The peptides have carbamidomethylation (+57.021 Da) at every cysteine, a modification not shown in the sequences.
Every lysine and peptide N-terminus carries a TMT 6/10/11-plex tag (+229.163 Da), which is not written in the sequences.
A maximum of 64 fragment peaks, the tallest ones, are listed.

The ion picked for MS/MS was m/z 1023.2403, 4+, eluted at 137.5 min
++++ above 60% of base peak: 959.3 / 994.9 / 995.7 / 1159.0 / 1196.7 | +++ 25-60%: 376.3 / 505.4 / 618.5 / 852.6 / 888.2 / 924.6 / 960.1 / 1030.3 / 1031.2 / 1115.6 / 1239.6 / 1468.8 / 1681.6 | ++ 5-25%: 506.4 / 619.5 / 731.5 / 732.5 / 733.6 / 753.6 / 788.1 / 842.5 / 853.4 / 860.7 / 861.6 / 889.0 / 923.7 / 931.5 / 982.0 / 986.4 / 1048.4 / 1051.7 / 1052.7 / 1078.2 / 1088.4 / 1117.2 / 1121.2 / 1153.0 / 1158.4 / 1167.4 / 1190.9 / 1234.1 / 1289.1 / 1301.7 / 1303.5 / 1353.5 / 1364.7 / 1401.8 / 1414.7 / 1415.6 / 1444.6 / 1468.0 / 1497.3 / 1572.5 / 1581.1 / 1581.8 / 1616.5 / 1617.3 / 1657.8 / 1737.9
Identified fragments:
mz,ion
376.3,y(1)
505.4,y(2)
506.4,y(2) 13C
618.5,y(3)
619.5,y(3) 13C
731.5,y(4)
732.5,y(4) 13C
788.1,b(12)^2
842.5,y(5)-18
852.6,b(13)^2
860.7,y(5)
888.2,b(14)^2
923.7,b(15)^2
924.6,b(6)-18
931.5,y(6)
959.3,b(16)^2 or y(17)^2
994.9,b(17)^2
1030.3,b(18)^2
1159.0,y(22)^2
1468.0,b(27)^2
1657.8,y(32)-18^2
Sequence: RPQFSPTGDCQAEAAAAAN(deam)GTGGEEDDGPAAELLEK - 30%; or RPQ(deam)FSPTGDCQAEAAAAANGTGGEEDDGPAAELLEK - 15%; or R(cit)PQFSPTGDCQAEAAAAANGTGGEEDDGPAAELLEK - 15%; or RPQFSPTGDCQ(deam)AEAAAAANGTGGEEDDGPAAELLEK - 15%; or anything else - 25%
Localization is not certain.
Precursor neutral mass: 4088.932 Da

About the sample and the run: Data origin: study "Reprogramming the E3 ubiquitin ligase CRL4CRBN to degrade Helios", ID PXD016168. The sample originates from Homo sapiens. The digesting enzyme was trypsin. For these measurements the instrument was Orbitrap Fusion Lumos and fragmentation was done by CID. Fragments were measured at unit resolution, so match them within 0.5 m/z.